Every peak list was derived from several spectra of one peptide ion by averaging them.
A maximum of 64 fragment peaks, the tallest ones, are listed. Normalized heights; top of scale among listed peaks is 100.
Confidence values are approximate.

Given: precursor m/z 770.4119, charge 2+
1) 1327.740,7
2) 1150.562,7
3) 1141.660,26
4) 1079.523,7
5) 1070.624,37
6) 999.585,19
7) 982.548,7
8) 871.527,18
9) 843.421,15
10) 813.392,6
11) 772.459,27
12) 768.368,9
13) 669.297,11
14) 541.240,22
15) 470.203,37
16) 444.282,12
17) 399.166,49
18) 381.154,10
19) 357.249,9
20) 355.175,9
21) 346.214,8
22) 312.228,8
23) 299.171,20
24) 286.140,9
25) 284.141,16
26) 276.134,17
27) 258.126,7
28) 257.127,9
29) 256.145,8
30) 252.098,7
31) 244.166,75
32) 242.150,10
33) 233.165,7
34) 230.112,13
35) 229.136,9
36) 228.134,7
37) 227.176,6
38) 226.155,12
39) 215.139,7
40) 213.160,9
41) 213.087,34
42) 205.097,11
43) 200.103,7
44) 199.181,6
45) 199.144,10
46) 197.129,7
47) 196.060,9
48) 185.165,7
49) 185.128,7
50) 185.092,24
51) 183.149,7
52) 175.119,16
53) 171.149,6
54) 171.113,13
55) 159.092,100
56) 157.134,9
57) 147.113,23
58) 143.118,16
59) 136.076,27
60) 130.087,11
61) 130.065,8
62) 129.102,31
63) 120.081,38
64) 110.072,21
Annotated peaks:
y1 +K: 147.113
y2 +P: 244.166
y3 +L: 357.249
y4 +S: 444.282
y7 +SQL: 772.459
y8 +V: 871.527
y9 +Q: 999.585
y10 +A: 1070.624
y11 +A: 1141.660
y12 +W: 1327.740
b2 +DP: 213.087
b3 +W: 399.166
b4 +A: 470.203
b5 +A: 541.240
b6 +Q: 669.297
b7 +V: 768.368
y1-H2O: 129.102
y1-NH3: 130.087
y2-H2O: 226.155
y9-NH3: 982.548
b3-H2O: 381.154
b10-NH3: 1079.523
a2: 185.092
internal AQ: 200.103
internal QV: 228.134
internal QL: 242.150
internal PW-CO: 256.145
internal WA: 258.126
internal PW: 284.141
internal AQV: 299.171
internal PWA: 355.175
imm W: 159.092
Peptide call: DPWAAQVSQLSLPK (99%)
Calculated monoisotopic mass: 1538.8093 Da; Intensity explained: 66%; From protein: DNA polymerase III subunit tau (dnaX, P06710); Organism: Escherichia coli; Residues the ladder does not order: D1-P2, S8-L10

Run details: Sample species: Escherichia coli. Fragment ions were generated by HCD.